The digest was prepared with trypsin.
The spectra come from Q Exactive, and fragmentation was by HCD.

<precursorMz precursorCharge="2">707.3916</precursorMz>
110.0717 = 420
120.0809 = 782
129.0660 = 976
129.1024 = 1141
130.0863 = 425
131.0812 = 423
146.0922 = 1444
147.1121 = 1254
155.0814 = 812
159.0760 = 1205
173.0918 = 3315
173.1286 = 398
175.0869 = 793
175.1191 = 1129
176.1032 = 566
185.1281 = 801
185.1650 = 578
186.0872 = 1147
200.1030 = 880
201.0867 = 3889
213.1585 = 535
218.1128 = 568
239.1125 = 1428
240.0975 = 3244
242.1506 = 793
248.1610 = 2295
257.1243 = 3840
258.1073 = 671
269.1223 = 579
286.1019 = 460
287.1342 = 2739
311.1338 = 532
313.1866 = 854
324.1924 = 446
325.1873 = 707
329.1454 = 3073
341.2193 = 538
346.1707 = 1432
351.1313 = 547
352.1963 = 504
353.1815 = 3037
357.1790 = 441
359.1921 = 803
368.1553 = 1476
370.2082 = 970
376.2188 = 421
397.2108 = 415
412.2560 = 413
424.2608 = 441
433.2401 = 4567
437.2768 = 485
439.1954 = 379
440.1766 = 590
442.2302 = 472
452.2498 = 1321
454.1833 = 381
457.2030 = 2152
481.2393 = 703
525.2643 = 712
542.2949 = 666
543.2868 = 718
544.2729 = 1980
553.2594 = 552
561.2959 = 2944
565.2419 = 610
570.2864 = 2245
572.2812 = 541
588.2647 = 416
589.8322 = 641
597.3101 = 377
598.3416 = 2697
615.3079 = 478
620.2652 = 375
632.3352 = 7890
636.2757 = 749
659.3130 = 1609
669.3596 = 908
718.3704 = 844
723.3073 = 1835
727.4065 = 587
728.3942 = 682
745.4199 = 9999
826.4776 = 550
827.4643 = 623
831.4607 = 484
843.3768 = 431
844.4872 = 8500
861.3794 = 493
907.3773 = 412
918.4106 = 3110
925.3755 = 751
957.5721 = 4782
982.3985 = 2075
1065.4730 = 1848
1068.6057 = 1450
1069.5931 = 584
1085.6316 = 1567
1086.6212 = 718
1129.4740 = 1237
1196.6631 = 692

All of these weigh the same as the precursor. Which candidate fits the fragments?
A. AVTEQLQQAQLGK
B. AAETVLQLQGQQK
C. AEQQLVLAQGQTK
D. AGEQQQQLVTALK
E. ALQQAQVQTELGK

C - AEQQLVLAQGQTK. Matches (b and y ions) = 1 for A, 2 for B, 15 for C, 3 for D and 3 for E.

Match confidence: 0.99
Ions assigned: 745.4199 y(7) | 844.4872 y(8) | 632.3352 y(6) | 957.5721 y(9) | 433.2401 y(4) | 201.0867 b(2) | 257.1243 int(QQ) | 173.0918 a(2) | 240.0975 int(EQ-H2O) | 329.1454 b(3) | 561.2959 y(5) | 287.1342 int(GQT) | 598.3416 y(11)-H2O++ | 248.1610 y(2) | 570.2864 b(5) | 457.2030 b(4) | 544.2729 y(5)-NH3 | 1085.6316 y(10) | 1068.6057 y(10)-NH3 | 147.1121 y(1) | 186.0872 int(QG) | 129.1024 y(1)-H2O | 370.2082 int(QQL) | 669.3596 b(6) | 200.1030 int(AQ) | 313.1866 int(LAQ) | 359.1921 y(3)-NH3 | 185.1281 int(LA) | 242.1506 int(QL) | 543.2868 y(5)-H2O | 1196.6631 y(11)-NH3 | 728.3942 y(7)-NH3 | 258.1073 int(EQ) | 542.2949 a(5) | 827.4643 y(8)-NH3 | 440.1766 b(4)-NH3 | 727.4065 y(7)-H2O | 269.1223 int(GQT-H2O) | 185.1650 int(LV-CO) | 553.2594 b(5)-NH3 | 826.4776 y(8)-H2O | 341.2193 int(QLV) | 213.1585 int(LV) | 311.1338 b(3)-H2O | 615.3079 y(6)-NH3 | 130.0863 y(1)-NH3 | 376.2188 y(3) | 412.2560 int(VLAQ) | 439.1954 b(4)-H2O